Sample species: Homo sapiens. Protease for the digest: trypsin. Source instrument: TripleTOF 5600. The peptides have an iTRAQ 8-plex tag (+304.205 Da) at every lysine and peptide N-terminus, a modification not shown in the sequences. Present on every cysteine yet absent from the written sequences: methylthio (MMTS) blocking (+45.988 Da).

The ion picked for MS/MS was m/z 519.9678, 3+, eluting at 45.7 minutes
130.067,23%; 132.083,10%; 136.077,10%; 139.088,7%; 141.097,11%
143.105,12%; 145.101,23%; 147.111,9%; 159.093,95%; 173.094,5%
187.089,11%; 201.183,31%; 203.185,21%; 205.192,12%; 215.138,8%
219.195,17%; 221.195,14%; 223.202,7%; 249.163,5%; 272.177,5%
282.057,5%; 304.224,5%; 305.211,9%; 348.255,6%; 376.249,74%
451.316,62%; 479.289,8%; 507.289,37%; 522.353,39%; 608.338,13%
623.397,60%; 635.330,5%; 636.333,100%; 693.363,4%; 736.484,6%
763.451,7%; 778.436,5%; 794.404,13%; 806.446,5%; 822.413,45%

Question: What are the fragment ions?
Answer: 636.333 [b3]; 159.093 [W immonium]; 376.249 [b1]; 451.316 [y1]; 623.397 [y3]; 822.413 [b4]; 522.353 [y2]; 507.289 [b2]; 608.338 [a3]; 305.211 [cleaved tag]; 479.289 [a2]; 215.138 [int IT]; 736.484 [y4]; 348.255 [a1]

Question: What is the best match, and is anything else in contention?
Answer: AMEWITAK
Estimated confidence: 99%